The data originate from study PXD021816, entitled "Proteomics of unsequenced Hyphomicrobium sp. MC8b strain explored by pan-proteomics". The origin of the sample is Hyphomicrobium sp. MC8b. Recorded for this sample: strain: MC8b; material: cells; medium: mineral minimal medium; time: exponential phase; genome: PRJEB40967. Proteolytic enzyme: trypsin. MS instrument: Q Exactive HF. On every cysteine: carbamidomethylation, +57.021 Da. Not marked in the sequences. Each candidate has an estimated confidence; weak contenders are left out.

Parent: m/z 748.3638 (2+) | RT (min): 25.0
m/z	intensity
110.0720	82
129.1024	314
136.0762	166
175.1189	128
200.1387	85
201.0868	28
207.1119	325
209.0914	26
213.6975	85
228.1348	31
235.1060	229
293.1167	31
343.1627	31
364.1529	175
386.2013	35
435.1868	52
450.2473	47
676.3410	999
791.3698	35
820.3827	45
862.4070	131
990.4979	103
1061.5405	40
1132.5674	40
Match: AYEAAKADPEFQR
ID confidence: 0.99
Modified residues: none | Molecular formula: C66H98N18O22 | Calculated mass: 1494.7103 Da | Matched intensity: 82% | Measured neutral mass: 1494.713 Da | Order not fixed by the main ion series: A1-Y2, P9-E10, F11-Q12
Explained peaks: 136.0762 = immonium Y, 175.1189 = y1, 200.1387 = int. AK, 201.0868 = int. EA, 207.1119 = a2, 235.1060 = b2, 364.1529 = b3, 386.2013 = int. AKAD, 435.1868 = b4, 450.2473 = y3, 676.3410 = y5, 791.3698 = y6, 820.3827 = b8, 862.4070 = y7, 990.4979 = y8, 1061.5405 = y9, 1132.5674 = y10